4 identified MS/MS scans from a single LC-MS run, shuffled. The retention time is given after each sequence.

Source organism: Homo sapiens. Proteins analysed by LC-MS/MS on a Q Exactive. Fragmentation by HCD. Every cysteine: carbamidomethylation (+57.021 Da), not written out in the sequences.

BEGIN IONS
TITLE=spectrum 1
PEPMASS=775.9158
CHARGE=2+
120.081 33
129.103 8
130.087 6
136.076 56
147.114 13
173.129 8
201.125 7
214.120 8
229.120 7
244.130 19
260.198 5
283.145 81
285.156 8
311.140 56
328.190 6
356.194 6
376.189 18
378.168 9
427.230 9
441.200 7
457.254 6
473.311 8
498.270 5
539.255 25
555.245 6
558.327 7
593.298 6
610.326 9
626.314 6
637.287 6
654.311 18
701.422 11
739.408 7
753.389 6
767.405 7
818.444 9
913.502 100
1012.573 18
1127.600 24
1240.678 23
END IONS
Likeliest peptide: YFLDVPDLDNVIK
How sure: 99%
Ions assigned: 147.114 (y1) | 260.198 (y2) | 473.311 (y4) | 701.422 (y6) | 913.502 (y8) | 457.254 (y8^2) | 1012.573 (y9) | 1127.600 (y10) | 1240.678 (y11) | 311.140 (b2) | 539.255 (b4) | 129.103 (y1-18) | 130.087 (y1-17) | 283.145 (a2) | 767.405 (p-17^2) | 201.125 (internal-LD-28) | 214.120 (internal-NV) | 229.120 (internal-LD) | 328.190 (internal-LDV) | 376.189 (internal-FLD) | 441.200 (internal-PDLD) | 555.245 (internal-PDLDN) | 654.311 (internal-PDLDNV) | 120.081 (immonium F) | 136.076 (immonium Y)
RT (min): 206.0

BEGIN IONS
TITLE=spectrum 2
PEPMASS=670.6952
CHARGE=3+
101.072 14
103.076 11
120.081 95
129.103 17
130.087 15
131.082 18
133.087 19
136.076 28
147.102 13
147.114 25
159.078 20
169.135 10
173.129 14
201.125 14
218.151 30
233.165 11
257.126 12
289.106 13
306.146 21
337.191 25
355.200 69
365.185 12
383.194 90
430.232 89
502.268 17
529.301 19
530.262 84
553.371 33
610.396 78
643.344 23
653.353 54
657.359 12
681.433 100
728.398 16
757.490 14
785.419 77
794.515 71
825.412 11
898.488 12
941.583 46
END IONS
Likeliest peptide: SAFYSIVGLSSLGAQVPDAK
How sure: 99%
Ions assigned: 147.114 (y1) | 218.151 (y2) | 430.232 (y4) | 529.301 (y5) | 657.359 (y6) | 728.398 (y7) | 785.419 (y8) | 159.078 (b2) | 306.146 (b3) | 825.412 (b8) | 129.103 (y1-18) | 130.087 (y1-17) | 201.125 (y2-17) | 131.082 (a2) | 257.126 (internal-GAQ) | 383.194 (internal-VPDA) | 101.072 (immonium Q) | 120.081 (immonium F) | 136.076 (immonium Y)
RT (min): 195.7

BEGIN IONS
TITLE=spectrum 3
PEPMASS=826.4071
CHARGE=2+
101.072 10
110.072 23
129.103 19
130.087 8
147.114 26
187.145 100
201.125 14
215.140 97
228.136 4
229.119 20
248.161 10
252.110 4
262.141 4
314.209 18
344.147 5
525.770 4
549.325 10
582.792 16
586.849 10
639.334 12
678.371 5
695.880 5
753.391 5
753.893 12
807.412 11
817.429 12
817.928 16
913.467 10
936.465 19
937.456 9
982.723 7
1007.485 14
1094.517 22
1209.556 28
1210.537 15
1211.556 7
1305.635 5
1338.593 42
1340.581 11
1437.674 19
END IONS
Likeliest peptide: TLVEDSAEEESTLTK
How sure: 99%
Ions assigned: 147.114 (y1) | 248.161 (y2) | 549.325 (y5) | 678.371 (y6) | 807.412 (y7) | 936.465 (y8) | 1007.485 (y9) | 1094.517 (y10) | 1209.556 (y11) | 1338.593 (y12) | 1437.674 (y13) | 215.140 (b2) | 314.209 (b3) | 129.103 (y1-18) | 130.087 (y1-17) | 187.145 (a2) | 201.125 (internal-VE-28) | 229.119 (internal-VE) | 344.147 (internal-VED)
RT (min): 88.7

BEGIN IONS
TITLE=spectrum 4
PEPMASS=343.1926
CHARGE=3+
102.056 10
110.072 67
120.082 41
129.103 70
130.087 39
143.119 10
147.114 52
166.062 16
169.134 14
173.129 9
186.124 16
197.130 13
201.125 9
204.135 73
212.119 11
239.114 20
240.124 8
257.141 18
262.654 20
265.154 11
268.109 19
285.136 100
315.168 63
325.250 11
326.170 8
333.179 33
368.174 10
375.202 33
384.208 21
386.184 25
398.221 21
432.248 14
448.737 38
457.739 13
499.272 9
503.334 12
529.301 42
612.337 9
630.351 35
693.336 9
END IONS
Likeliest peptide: LFHTPVEGK
How sure: 99%
Ions assigned: 147.114 (y1) | 204.135 (y2) | 333.179 (y3) | 432.248 (y4) | 529.301 (y5) | 265.154 (y5^2) | 630.351 (y6) | 384.208 (y7^2) | 457.739 (y8^2) | 398.221 (b3) | 499.272 (b4) | 129.103 (y1-18) | 130.087 (y1-17) | 186.124 (y2-18) | 315.168 (y3-18) | 612.337 (y6-18) | 375.202 (y7-18^2) | 448.737 (y8-18^2) | 169.134 (internal-PV-28) | 197.130 (internal-PV) | 239.114 (internal-HT) | 257.141 (internal-FH-28) | 285.136 (internal-FH) | 326.170 (internal-PVE) | 368.174 (internal-FHT-18) | 386.184 (internal-FHT) | 102.056 (immonium E) | 110.072 (immonium H) | 120.082 (immonium F)
RT (min): 52.9